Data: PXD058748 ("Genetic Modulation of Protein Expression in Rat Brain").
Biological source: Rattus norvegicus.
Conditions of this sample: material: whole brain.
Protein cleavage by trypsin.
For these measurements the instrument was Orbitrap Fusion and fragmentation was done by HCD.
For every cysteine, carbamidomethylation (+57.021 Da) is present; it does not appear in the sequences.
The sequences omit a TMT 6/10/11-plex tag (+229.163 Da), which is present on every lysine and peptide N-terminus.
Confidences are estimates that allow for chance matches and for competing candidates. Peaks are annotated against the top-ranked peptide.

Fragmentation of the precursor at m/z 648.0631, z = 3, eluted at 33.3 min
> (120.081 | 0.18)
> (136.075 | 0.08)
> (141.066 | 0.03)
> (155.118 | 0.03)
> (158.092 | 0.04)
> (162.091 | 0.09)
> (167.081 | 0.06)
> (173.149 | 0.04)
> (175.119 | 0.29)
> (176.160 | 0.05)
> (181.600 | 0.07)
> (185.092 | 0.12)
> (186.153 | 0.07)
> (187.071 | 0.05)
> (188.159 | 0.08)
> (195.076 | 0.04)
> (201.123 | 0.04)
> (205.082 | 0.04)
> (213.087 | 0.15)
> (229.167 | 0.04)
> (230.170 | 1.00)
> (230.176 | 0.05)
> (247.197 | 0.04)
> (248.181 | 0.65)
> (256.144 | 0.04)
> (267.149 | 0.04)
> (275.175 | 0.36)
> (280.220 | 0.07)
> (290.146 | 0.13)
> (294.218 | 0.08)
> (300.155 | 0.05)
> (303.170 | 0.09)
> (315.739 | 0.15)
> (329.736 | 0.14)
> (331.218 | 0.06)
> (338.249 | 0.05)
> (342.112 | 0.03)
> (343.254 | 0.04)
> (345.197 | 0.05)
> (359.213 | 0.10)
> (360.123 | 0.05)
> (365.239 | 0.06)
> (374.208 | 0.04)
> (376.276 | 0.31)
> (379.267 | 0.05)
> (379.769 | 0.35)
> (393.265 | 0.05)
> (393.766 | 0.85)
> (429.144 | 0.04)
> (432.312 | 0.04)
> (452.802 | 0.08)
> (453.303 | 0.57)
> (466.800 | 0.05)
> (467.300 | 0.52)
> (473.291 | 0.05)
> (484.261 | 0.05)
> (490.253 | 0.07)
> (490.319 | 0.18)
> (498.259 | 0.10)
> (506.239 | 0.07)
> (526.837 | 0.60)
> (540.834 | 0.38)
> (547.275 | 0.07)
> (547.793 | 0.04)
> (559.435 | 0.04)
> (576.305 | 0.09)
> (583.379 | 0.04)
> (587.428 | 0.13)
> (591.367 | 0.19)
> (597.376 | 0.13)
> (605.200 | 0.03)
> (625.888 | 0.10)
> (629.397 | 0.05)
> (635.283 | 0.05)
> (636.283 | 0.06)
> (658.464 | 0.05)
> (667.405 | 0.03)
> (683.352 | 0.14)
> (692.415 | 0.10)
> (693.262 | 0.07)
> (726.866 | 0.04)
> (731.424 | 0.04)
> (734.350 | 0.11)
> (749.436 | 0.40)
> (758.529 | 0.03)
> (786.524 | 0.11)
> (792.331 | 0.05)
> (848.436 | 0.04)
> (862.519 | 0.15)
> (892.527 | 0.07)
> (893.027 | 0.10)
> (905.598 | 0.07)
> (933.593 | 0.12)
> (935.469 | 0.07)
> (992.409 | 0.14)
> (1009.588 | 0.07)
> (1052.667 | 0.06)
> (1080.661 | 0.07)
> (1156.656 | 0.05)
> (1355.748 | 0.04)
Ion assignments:
y1	376.28
y2	490.32
y3	591.37
y4	692.42
y5	749.44
y6	862.52
y7	1009.59
y8	1156.66
y10	1355.75
b1	587.43
b1²⁺	294.22
b2	658.46
b2²⁺	329.74
b3	786.52
b3²⁺	393.77
b4	933.59
b4²⁺	467.30
b5	1080.66
b5²⁺	540.83
b6²⁺	597.38
b7²⁺	625.89
y2-NH3	473.29
y5-H2O	731.42
b8-H2O²⁺	667.41
a1	559.44
a3	758.53
a4	905.60
a5	1052.67
immonium F	120.08
intact tag	230.17
Ranked matches:
1. KAQFFLGTTNK - 0.99
Theoretical neutral mass: 1941.1656 Da
Share of listed intensity explained: 45%
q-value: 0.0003
From protein: Armadillo repeat-containing protein 1 (Armc1, A0A9K3Y717)